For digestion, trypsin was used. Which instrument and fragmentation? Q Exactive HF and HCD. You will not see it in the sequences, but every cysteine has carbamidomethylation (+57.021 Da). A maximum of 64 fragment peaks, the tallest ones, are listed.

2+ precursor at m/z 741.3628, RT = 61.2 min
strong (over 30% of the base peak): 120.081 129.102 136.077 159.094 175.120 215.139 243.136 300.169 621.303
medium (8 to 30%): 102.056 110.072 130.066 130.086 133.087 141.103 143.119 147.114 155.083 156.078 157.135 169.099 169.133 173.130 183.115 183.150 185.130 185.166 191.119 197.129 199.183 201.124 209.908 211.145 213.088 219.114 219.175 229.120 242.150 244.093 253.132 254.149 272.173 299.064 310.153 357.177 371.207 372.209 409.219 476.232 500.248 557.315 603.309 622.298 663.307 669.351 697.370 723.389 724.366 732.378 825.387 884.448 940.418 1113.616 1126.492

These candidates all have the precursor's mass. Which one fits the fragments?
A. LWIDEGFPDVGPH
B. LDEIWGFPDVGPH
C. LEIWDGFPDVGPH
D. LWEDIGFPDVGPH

It is C, LEIWDGFPDVGPH. Ion matches (b and y): 7 for A, 7 for B, 9 for C and 7 for D.

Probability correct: 99%
Labelled peaks:
| m/z | ion |
|---|---|
| 102.056 | imm. E |
| 110.072 | imm. H |
| 120.081 | imm. F |
| 156.078 | y_1 |
| 159.094 | imm. W |
| 215.139 | a_2 |
| 243.136 | b_2 |
| 253.132 | y_2 |
| 254.149 | int(VGP) |
| 310.153 | y_3 |
| 409.219 | y_4 |
| 621.303 | y_6 |
| 825.387 | y_8 |
| 940.418 | y_9 |
| 1126.492 | y_10 |